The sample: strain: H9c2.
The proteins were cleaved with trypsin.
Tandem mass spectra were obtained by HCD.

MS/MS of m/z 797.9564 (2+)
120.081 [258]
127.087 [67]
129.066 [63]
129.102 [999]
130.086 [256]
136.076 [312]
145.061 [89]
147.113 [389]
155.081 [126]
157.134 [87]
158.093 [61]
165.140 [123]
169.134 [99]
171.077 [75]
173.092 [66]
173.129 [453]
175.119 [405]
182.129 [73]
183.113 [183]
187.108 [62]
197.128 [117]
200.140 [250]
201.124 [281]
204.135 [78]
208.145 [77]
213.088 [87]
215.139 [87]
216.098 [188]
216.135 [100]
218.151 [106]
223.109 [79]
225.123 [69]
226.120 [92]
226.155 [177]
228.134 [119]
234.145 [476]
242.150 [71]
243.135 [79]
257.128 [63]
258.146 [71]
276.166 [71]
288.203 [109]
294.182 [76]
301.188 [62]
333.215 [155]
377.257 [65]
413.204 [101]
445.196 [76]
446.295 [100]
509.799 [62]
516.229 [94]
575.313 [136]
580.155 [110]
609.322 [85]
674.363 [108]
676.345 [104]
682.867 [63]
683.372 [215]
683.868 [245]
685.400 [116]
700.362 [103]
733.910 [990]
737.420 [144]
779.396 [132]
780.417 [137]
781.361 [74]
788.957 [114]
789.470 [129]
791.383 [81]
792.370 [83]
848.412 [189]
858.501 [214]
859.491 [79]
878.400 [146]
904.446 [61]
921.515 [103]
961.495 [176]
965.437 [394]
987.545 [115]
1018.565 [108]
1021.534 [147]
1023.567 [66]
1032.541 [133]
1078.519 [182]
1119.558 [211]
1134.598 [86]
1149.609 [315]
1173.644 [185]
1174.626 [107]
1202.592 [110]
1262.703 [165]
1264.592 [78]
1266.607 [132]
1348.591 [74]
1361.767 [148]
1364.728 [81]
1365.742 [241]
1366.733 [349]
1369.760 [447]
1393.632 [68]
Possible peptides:
* KPPVSVEPSLDIVSK - 99%
Modifications: none
Monoisotopic mass: 1593.8978 Da
Explained intensity: 38%
Backbone bonds with an ion: 10 of 14
Observed mass: 1593.898 Da
Order not fixed by the main ion series: P3-V4, S5-V6, P8-S9, L10-D11
Fragment assignments: {"y1-H2O+": 129.102, "y14++": 733.910, "y2+": 234.145, "y13+": 1369.760, "y1+": 147.113, "b11+": 1149.609, "y1-NH3+": 130.086, "y8+": 858.501, "y11+": 1173.644, "b2+": 226.155, "b12+": 1262.703, "y3+": 333.215, "b13+": 1361.767, "b7+": 737.420, "b11++": 575.313, "y9+": 987.545, "prec-H2O++": 788.957, "b9+": 921.515, "int. SVEP": 413.204, "y4+": 446.295, "y2-H2O+": 216.135, "int. PPVSVE": 609.322, "b2-H2O+": 208.145, "int. PPV": 294.182}